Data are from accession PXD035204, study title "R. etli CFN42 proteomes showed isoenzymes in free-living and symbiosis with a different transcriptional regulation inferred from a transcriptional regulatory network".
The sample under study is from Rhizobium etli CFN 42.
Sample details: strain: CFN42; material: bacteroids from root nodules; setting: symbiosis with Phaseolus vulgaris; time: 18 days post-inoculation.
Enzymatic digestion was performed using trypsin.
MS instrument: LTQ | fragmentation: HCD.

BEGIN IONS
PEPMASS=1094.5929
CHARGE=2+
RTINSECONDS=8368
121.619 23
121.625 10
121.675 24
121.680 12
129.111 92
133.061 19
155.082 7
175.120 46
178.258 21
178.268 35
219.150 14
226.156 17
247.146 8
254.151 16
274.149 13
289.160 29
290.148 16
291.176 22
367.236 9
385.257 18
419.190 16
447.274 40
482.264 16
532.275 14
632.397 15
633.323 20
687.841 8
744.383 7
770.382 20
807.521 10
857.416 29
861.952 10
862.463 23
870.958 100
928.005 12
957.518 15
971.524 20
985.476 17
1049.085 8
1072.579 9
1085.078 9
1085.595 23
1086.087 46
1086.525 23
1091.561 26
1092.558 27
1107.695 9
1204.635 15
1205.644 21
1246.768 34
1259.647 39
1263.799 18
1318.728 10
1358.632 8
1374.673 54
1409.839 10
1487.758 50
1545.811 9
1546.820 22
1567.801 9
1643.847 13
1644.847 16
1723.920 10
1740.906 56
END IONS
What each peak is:
  175.120 y1 +R
  385.257 y3 +PL
  1263.799 y12
  632.397 y12 2+
  928.005 y17 2+
  971.524 y18 2+ +S
  247.146 b2 +FV
  807.521 y7-NH3
  1246.768 y12-NH3
  1409.839 y13-NH3
  1723.920 y16-NH3
  862.463 y16-NH3 2+
  219.150 a2
  1085.595 parent-H2O 2+
  1086.087 parent-NH3 2+
Hits:
- FVSNPGC(+57.02)YPTGAIGLIRPLR | 90%
Modifications: carbamidomethylation on C7
Chemical formula: C99H158N28O26S
Calculated mass: 2187.1623 Da
Precursor mass error: +4.1 ppm
Cleavages seen: 5 of 19
Organism: Rhizobium etli
Neutral mass: 2187.171 Da